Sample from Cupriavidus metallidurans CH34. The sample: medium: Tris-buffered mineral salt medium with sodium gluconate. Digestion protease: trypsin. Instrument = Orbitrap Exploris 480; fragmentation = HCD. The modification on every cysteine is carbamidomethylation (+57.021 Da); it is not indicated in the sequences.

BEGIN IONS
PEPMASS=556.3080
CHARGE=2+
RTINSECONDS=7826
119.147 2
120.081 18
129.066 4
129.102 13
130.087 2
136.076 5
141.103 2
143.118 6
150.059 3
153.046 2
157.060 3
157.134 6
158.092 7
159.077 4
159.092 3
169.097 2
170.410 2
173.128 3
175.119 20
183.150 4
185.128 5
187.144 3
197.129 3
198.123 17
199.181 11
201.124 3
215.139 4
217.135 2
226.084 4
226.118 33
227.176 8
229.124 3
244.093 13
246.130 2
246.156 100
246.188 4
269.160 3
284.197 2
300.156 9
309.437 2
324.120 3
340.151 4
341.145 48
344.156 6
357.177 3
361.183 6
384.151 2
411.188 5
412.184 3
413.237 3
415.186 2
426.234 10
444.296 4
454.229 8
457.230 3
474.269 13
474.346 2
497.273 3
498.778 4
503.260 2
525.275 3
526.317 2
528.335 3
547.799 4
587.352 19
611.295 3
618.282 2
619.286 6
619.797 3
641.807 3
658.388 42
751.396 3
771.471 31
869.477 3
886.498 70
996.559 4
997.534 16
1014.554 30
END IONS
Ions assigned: {"y2": 246.156, "b3": 341.145, "y6": 658.388, "y7": 771.471, "y1": 175.119, "b2": 244.093, "a4": 426.234, "int(LDA)": 300.156, "b4": 454.229, "y1-NH3": 158.092, "b2-H2O": 226.084, "precursor-NH3 2+": 547.799, "b3-NH3": 324.120, "int(LLDA)": 413.237}
Putative IDs:
* QDPLLLDAAR - leaning, 65%
* QDPLLLADAR - doubtful, 30%
The order of two neighbouring residues is in doubt.